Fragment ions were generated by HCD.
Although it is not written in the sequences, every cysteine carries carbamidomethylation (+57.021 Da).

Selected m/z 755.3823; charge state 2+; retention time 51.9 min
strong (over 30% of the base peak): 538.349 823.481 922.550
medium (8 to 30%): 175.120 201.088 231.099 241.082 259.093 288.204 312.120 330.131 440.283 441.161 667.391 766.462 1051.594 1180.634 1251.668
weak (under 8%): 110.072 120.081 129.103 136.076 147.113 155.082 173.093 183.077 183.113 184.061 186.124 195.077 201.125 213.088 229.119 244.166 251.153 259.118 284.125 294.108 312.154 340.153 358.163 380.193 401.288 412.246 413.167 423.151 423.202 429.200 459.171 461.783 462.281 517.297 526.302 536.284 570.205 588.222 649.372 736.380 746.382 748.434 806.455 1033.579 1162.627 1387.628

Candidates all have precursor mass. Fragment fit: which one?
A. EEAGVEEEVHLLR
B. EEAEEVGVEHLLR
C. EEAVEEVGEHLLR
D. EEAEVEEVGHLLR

B fits best.

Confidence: 0.99
Peak labels: 823.481: y7; 922.550: y8; 538.349: y4; 201.088: internal-EA; 667.391: y5; 1051.594: y9; 330.131: b3; 241.082: b2-H2O; 259.093: b2; 312.120: b3-H2O; 766.462: y6; 175.120: y1; 1251.668: y11; 441.161: b4-H2O; 231.099: a2; 1180.634: y10; 288.204: y2; 401.288: y3; 1033.579: y9-H2O; 173.093: internal-EA-CO; 570.205: b5-H2O; 459.171: b4; 358.163: internal-EEV; 412.246: y7(2+); 806.455: y7-NH3; 110.072: imm. H; 340.153: internal-EEV-H2O; 229.119: internal-EV; 746.382: p-H2O(2+); 183.077: internal-EA-H2O; 1162.627: y10-H2O; 462.281: y8(2+) isotope; 251.153: internal-HL; 201.125: internal-EV-CO; 423.202: internal-GVEH; 517.297: y9-H2O(2+); 380.193: internal-EHL; 461.783: y8(2+); 588.222: b5; 526.302: y9(2+); 429.200: internal-AEEV